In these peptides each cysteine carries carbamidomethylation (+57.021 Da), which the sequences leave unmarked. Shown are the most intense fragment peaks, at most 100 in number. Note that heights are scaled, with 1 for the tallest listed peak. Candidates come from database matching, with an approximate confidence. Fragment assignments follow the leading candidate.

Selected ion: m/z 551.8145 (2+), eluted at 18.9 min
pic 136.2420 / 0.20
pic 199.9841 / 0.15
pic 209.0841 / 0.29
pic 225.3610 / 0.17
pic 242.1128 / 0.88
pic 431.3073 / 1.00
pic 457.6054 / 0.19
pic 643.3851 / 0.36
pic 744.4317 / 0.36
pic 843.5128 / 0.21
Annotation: b3-H2O at 242.11 | y3 at 431.31 | y5 at 643.39 | y6 at 744.43 | y7 at 843.51
Candidates, best first:
- GTTVTPDKRK [90%]
Modifications: none; Molecular formula: C46H83N15O16; Calculated monoisotopic mass: 1101.6142 Da; Precursor error: +0.2 ppm; Share of listed intensity explained: 74%; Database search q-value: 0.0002; Organism: Homo sapiens; Observed mass: 1101.614 Da

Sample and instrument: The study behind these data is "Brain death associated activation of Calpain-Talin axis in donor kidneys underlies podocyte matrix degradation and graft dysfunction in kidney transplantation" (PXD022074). Sample source (organism): Homo sapiens. Sample conditions: run type: fraction series; material: kidney cortex biopsy, pooled; fraction: gel slice 15. enzyme=trypsin. The instrument used was Q Exactive HF.